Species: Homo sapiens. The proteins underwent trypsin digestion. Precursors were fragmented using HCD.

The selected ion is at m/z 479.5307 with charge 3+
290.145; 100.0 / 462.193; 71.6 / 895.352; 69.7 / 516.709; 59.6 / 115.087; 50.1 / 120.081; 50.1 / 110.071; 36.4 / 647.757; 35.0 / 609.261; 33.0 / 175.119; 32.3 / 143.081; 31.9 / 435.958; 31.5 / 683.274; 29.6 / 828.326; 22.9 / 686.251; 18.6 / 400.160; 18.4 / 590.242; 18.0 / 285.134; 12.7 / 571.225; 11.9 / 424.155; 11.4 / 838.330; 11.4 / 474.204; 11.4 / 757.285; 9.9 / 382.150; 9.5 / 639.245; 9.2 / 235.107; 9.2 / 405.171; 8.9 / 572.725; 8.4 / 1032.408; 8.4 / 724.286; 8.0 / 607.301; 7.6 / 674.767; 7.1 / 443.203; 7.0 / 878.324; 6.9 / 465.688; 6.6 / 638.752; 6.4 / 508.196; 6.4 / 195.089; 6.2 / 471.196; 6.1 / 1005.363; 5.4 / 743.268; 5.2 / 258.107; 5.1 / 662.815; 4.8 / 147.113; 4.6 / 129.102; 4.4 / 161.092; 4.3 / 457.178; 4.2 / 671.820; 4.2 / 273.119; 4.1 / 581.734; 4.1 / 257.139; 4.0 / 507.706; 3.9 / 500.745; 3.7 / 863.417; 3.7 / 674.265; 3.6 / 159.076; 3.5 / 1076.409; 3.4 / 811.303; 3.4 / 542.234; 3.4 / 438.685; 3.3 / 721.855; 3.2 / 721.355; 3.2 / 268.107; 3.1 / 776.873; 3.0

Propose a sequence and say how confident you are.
{"AADFHGNDFGN[Deamidated]DR": "99%"}

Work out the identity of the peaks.
y2: 290.145
y4: 462.193
y8: 895.352
b10 2+: 516.709
a2: 115.087
immonium F: 120.081
immonium H: 110.071
y11 2+: 647.757
y5: 609.261
y1: 175.119
b2: 143.081
y12 2+: 683.274
b8: 828.326
int. DFH: 400.160
y10 2+: 590.242
int. FH: 285.134
int. HGND: 424.155
y7: 838.330
y11-NH3 2+: 639.245
b10: 1032.408
y6: 724.286
y12-NH3 2+: 674.767
y8-NH3: 878.324
y11-H2O 2+: 638.752
b10-NH3 2+: 508.196
int. ADFH: 471.196
b3: 258.107
int. DFHG: 457.178
y2-NH3: 273.119
y10-NH3 2+: 581.734
int. FH-CO: 257.139
b10-H2O 2+: 507.706
y12-H2O 2+: 674.265
b8-NH3: 811.303
b5: 542.234

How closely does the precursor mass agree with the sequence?
m/z (calc) = 479.5324; error = -3.5 ppm.